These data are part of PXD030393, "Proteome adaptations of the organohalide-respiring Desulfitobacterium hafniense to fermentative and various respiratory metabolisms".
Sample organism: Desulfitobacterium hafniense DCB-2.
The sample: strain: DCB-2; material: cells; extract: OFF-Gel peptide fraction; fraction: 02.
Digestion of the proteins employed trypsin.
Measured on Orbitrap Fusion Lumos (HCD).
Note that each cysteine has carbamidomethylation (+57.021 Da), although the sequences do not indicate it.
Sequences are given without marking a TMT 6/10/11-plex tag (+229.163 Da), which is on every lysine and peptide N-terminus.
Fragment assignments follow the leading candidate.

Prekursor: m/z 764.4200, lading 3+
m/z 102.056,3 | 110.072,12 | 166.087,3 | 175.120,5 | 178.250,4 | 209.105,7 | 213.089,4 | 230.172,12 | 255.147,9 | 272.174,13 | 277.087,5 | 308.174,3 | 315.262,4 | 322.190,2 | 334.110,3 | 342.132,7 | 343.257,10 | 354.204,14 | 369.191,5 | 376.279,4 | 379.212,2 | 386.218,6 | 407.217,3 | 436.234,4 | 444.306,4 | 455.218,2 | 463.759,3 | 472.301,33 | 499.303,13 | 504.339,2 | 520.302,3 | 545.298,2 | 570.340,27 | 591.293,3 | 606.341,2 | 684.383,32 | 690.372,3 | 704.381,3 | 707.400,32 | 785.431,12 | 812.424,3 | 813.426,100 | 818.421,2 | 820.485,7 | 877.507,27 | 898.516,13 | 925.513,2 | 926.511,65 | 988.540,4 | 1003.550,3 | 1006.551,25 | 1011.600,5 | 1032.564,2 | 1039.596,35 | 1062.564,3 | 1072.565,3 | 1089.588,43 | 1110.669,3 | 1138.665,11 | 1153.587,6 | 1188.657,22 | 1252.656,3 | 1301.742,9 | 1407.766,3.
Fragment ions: y1 (175.120) | y2 (272.174) | y3 (386.218) | y4 (499.303) | y5 (570.340) | y6 (707.400) | y6++ (354.204) | y7 (820.485) | y8 (877.507) | y9 (1006.551) | y10 (1153.587) | y11 (1252.656) | b1 (343.257) | b2 (472.301) | b4 (684.383) | b5 (813.426) | b6 (926.511) | b7 (1039.596) | b8 (1138.665) | y2-NH3 (255.147) | y3-NH3 (369.191) | y6-NH3 (690.372) | y9-H2O (988.540) | y10-CH4SO (1089.588) | y11-CH4SO (1188.657) | y12-CH4SO (1301.742) | b11-CH4SO (1407.766) | a1 (315.262) | a2 (444.306) | a5 (785.431) | a6 (898.516) | a7 (1011.600) | a8 (1110.669) | internal-HA (209.105) | internal-PD (213.089) | internal-M[Oxidation]E (277.087) | internal-GIH (308.174) | internal-IHA (322.190) | internal-M[Oxidation]EG (334.110) | internal-EPD (342.132) | internal-GIHA (379.212) | internal-HALN (436.234) | internal-PDEI (455.218) | imm(E) (102.056) | imm(H) (110.072) | whole tag (230.172)
Rank 1: LEPDEILVM[Oxidation]EGIHALNPR - near certain
Modified residues: oxidation on M9
Molecular formula: C98[13C]4H168N25[15N]O31S
Share of listed intensity explained: 93%
Backbone bonds with an ion: 16 of 17
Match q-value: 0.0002
Observed mass: 2290.238 Da